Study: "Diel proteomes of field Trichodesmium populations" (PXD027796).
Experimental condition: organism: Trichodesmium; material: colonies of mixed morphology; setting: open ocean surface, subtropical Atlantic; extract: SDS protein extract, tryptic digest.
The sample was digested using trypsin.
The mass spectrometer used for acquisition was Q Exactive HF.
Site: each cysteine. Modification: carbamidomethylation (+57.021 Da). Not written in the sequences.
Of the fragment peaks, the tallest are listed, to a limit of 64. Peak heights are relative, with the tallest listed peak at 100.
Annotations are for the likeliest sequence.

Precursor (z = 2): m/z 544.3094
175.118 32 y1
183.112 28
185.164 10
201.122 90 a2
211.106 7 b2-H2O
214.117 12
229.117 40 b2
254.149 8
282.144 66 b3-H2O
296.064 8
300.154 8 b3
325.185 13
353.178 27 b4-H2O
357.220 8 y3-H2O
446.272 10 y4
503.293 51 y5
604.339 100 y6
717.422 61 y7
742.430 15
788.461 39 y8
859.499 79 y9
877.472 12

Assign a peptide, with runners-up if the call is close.
EVAALTGASLR (99%)

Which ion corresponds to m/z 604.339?
It is y6 at m/z 604.339: the last 6 residues (TGASLR), charge 1+.

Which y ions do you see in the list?
y1, y4, y5, y6, y7, y8 and y9.

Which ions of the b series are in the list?
b2 and b3.